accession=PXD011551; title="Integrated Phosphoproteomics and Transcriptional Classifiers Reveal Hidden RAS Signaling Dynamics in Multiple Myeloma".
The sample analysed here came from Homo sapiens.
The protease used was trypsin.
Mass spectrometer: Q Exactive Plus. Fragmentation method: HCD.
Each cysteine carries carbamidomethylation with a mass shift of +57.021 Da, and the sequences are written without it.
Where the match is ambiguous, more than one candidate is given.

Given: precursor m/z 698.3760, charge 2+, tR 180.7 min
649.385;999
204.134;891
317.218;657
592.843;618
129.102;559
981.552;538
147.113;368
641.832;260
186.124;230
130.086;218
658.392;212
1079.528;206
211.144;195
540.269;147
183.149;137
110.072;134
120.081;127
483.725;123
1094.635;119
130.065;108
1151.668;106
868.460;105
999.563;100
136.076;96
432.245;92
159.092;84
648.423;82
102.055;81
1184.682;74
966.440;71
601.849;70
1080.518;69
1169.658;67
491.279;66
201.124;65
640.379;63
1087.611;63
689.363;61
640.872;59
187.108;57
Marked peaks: Imm-F (120.08), y1-H2O (129.10), y1-NH3 (130.09), y1 (147.11), a2 (183.15), y2-H2O (186.12), y2-NH3 (187.11), y2 (204.13), b2 (211.14), y3 (317.22), y4 (432.25), b9-H3PO4++ (491.28), b9++ (540.27), y11-H3PO4++ (592.84), y11++ (641.83), b6-H3PO4 (648.42), prec-H3PO4++ (649.39), prec-H2O++ (689.36), b9-H3PO4 (981.55), b9 (1079.53), b10-H3PO4 (1094.64), y11-H3PO4 (1184.68)
Potential peptides:
* IPLVRS(ph)FADIGK (75%)
* IPIVRS(ph)FADIGK (25%)
I/L variants: identical fragment masses.
Neutral mass: 1394.737 Da